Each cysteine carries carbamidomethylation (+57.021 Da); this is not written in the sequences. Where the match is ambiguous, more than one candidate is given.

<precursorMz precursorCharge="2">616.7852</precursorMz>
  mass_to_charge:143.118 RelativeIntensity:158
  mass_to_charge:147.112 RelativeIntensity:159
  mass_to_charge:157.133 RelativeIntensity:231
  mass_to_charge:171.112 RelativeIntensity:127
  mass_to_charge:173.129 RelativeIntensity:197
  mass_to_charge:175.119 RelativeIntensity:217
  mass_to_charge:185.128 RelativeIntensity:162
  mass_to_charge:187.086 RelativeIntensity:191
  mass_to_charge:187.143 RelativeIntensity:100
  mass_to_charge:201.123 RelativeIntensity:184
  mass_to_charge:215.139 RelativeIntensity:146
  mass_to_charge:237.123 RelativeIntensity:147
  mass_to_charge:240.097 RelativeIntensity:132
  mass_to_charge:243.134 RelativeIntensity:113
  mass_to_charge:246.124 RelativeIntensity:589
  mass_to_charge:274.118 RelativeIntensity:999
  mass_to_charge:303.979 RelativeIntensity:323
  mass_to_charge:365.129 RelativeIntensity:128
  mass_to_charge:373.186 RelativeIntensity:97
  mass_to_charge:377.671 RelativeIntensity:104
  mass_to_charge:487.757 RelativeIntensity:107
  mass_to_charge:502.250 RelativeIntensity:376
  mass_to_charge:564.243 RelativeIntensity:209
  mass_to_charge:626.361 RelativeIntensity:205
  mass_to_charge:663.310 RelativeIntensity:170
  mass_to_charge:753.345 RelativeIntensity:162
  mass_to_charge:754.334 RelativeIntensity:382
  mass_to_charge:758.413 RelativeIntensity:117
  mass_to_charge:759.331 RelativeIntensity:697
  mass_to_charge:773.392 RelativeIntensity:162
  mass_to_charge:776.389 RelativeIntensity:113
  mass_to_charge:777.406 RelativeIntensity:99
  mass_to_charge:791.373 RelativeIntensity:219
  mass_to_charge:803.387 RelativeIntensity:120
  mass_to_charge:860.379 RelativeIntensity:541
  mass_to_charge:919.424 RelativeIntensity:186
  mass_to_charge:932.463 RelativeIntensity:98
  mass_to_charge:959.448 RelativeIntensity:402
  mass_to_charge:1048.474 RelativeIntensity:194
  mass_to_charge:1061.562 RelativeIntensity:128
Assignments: 147.112 = y1, 173.129 = int(VT-CO), 201.123 = int(VT), 246.124 = a2, 274.118 = b2, 373.186 = b3, 502.250 = y4, 759.331 = y6, 860.379 = y7, 959.448 = y8
What it could be: {"SWVTPCPEEK": "almost certain"}
Modified residues: only the fixed ones | Formula: C54H81N13O18S | Calculated monoisotopic mass: 1231.5543 Da | Backbone bonds with an ion: 5 of 9 | Protein match: Phosphatidylinositol-glycan-specific phospholipase D (GPLD1, P80109) | Observed mass: 1231.556 Da | Stretches of unproven order: S1-W2, P5-C6, P7-E9
Likely interfering peptide: ALEQQVEEMR (2+), giving 175.119 = y1, 185.128 = b2, 564.243 = y4, 663.310 = y5, 791.373 = y6, 919.424 = y7, 1048.474 = y8

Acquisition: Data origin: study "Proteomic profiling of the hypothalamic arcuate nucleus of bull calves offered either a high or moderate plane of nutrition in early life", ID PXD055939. Sample origin: Bos taurus. Sample conditions: material: hypothalamic arcuate nucleus. enzyme=trypsin. Mass spectrometer: Q Exactive HF. Fragmentation method: HCD.